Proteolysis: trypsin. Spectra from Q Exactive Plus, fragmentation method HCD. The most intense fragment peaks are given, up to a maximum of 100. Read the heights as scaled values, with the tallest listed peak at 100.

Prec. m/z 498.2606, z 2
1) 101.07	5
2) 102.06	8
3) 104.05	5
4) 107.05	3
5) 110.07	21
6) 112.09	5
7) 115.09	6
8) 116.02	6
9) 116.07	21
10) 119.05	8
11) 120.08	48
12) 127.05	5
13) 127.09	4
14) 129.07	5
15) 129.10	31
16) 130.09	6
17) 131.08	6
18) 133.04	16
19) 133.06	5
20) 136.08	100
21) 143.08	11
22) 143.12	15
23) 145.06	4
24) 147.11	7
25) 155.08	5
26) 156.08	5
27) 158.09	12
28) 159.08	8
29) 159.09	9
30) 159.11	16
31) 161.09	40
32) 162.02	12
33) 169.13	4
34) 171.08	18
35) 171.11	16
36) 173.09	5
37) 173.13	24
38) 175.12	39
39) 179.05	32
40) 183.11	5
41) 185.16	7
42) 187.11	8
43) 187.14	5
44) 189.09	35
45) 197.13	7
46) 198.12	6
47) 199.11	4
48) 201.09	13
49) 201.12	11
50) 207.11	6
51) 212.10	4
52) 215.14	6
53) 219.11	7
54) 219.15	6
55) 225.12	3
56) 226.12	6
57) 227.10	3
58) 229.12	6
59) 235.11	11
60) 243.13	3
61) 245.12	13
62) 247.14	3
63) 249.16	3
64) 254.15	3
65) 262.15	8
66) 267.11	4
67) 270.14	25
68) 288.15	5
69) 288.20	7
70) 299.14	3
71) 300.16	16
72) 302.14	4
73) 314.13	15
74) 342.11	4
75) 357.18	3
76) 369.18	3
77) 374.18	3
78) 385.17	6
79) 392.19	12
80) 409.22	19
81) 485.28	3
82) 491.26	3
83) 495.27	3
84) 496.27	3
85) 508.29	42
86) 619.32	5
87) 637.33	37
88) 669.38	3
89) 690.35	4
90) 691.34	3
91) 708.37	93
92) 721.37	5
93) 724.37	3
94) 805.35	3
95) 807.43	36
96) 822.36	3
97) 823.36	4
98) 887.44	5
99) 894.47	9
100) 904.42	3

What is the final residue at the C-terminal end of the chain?
That is arginine (R).

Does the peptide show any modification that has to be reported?
No.

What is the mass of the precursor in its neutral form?
Evaluating 2 × (m/z − 1.00728) gives 994.507 Da.

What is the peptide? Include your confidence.
TSVAEVFSR
ID confidence: high, 99%

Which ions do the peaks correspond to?
175.12	y1
262.15	y2
409.22	y3
508.29	y4
637.33	y5
708.37	y6
807.43	y7
894.47	y8
189.09	b2
288.15	b3
158.09	y1-NH3
245.12	y2-NH3
392.19	y3-NH3
491.26	y4-NH3
619.32	y5-H2O
690.35	y6-H2O
691.34	y6-NH3
171.08	b2-H2O
270.14	b3-H2O
161.09	a2
143.12	internal VA-CO
159.11	internal SV-CO
171.11	internal VA
173.09	internal AE-CO
187.11	internal SV
201.09	internal AE
201.12	internal EV-CO
207.11	internal FS-CO
219.15	internal VF-CO
229.12	internal EV
235.11	internal FS
247.14	internal VF
300.16	internal VAE
102.06	E immonium
112.09	R-NH3 immonium
120.08	F immonium

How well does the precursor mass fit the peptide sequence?
Referenced to the computed m/z of 498.2615, the error is -1.7 ppm.

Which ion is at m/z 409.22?
m/z: 409.22 | Ion: y3 | Description: the last 3 residues (FSR), charge 1+